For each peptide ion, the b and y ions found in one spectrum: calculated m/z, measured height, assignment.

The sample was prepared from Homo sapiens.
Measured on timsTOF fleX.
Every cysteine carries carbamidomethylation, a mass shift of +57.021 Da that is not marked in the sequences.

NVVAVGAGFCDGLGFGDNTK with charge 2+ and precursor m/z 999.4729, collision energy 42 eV
(313.19, 3) (b3), (483.29, 8) (b5), (668.37, 8) (b8), (738.34, 7) (y7),
(851.43, 8) (y8), (908.45, 61) (y9), (975.47, 44) (b10), (1023.47, 100) (y10),
(1090.50, 25) (b11), (1147.52, 4) (b12), (1183.50, 8) (y11), (1260.60, 5) (b13),
(1387.59, 10) (y13), (1515.65, 3) (y15), (1521.72, 9) (b16)

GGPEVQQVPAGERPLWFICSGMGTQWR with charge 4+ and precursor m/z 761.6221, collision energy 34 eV
(835.39, 26) (y7), (892.45, 37) (b9), (922.42, 27) (y8), (924.97, 37) (b17²⁺),
(963.49, 12) (b10), (981.52, 71) (b18²⁺), (1012.49, 100) (y16²⁺), (1020.51, 77) (b11),
(1061.53, 58) (b19²⁺), (1076.51, 77) (y18²⁺), (1082.45, 59) (y9), (1105.05, 40) (b20²⁺)

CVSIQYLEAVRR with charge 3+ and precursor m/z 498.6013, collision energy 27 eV
(588.28, 64) (b5), (667.38, 21) (y11²⁺), (864.43, 82) (b7), (906.52, 100) (y7),
(1034.57, 39) (y8)

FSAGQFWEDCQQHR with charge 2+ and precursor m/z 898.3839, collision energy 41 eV
(824.37, 100) (b7), (953.42, 71) (b8), (972.40, 95) (y7), (1158.47, 51) (y8),
(1228.47, 73) (b10)

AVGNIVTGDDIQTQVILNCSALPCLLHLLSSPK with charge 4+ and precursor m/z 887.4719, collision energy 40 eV
(827.43, 6) (b9), (848.45, 17) (y15²⁺), (905.47, 27) (y16²⁺), (942.45, 29) (b10),
(962.01, 100) (y17²⁺), (1007.62, 30) (y9), (1018.56, 44) (y18²⁺), (1055.54, 28) (b11),
(1264.71, 12) (y11)

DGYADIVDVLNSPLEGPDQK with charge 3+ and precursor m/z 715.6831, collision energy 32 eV
(522.18, 10) (b5), (599.31, 61) (y11²⁺), (812.43, 75) (y15²⁺), (849.36, 54) (b8),
(883.45, 9) (y8), (905.47, 32) (y17²⁺), (948.43, 61) (b9), (970.48, 100) (y9),
(987.00, 12) (y18²⁺), (1061.52, 54) (b10), (1084.53, 54) (y10), (1197.61, 39) (y11)

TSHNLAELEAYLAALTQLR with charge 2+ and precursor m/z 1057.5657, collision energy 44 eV
(866.44, 100) (b8), (885.55, 74) (y8), (995.48, 69) (b9), (1048.61, 19) (y9),
(1066.52, 94) (b10), (1119.65, 43) (y10)

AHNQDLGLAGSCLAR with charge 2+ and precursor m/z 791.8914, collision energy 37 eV
(847.45, 100) (y8), (904.47, 91) (y9), (920.46, 86) (b9), (1017.55, 25) (y10),
(1064.51, 52) (b11), (1132.58, 73) (y11)

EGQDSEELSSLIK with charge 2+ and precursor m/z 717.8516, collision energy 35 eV
(517.19, 6) (b5), (789.47, 29) (y7), (918.51, 8) (y8), (975.39, 15) (b9),
(1005.55, 100) (y9), (1062.42, 15) (b10), (1120.57, 35) (y10), (1305.65, 43) (y12)

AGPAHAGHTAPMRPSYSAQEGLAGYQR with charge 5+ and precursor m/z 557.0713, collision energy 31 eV
(800.38, 39) (b9), (801.88, 17) (b16²⁺), (845.40, 45) (b17²⁺), (880.92, 80) (b18²⁺),
(893.45, 55) (y8), (907.44, 70) (y16²⁺), (944.95, 99) (b19²⁺), (955.96, 96) (y17²⁺),
(1009.47, 100) (b20²⁺), (1037.98, 29) (b21²⁺)

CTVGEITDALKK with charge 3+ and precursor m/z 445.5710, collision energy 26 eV
(547.22, 67) (b5), (660.30, 26) (b6), (974.55, 67) (y9), (1060.50, 100) (b10)